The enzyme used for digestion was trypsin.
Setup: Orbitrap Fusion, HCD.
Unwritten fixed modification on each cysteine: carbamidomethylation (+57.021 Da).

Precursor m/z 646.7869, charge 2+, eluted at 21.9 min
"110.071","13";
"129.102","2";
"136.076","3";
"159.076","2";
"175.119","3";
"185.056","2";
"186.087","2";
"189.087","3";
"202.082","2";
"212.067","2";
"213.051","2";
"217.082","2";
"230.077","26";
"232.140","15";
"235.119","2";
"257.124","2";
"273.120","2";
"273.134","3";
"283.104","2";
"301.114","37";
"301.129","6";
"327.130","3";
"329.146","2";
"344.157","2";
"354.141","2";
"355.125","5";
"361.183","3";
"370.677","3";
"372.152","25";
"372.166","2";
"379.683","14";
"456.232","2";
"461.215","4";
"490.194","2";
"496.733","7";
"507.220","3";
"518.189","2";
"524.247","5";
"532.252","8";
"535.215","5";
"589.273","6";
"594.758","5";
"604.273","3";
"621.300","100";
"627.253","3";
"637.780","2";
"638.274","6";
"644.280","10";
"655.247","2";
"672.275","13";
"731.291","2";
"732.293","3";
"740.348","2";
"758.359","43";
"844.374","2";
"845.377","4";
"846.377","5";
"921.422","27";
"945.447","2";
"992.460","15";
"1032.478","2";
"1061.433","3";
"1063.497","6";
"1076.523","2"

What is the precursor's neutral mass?
In daltons, 1291.559, from (m/z − 1.00728) × 2.

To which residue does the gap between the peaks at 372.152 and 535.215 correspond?
The peaks are 163.063 apart, matching tyrosine (Y) with residue mass 163.063.

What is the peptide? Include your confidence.
DNAAYHPYEGR
Assignment confidence: 99%

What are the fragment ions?
Imm-H = 110.071 | Imm-Y = 136.076 | y1 = 175.119 | NA internal = 186.087 | a2 = 202.082 | b2-H2O = 212.067 | b2-NH3 = 213.051 | b2 = 230.077 | y2 = 232.140 | HP internal = 235.119 | NAA internal = 257.124 | a3 = 273.120 | YH-CO internal = 273.134 | b3-H2O = 283.104 | b3 = 301.114 | YH internal = 301.129 | y3-NH3 = 344.157 | b4-H2O = 354.141 | b4-NH3 = 355.125 | y3 = 361.183 | y6-H2O^2 = 370.677 | b4 = 372.152 | AYH internal = 372.166 | y6^2 = 379.683 | y7^2 = 461.215 | y8^2 = 496.733 | y4-NH3 = 507.220 | b5-NH3 = 518.189 | y4 = 524.247 | y9^2 = 532.252 | b5 = 535.215 | y10^2 = 589.273 | y5-NH3 = 604.273 | y5 = 621.300 | p-H2O^2 = 637.780 | p-NH3^2 = 638.274 | a6 = 644.280 | b6-NH3 = 655.247 | b6 = 672.275 | y6-H2O = 740.348 | y6 = 758.359 | y7 = 921.422 | y8 = 992.460 | b9 = 1061.433 | y9 = 1063.497

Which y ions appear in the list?
y1, y2, y3, y4, y5, y6, y7, y8, y9 and y10.

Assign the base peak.
m/z: 621.300 | Ion: y5 | Description: the last 5 residues (PYEGR), charge 1+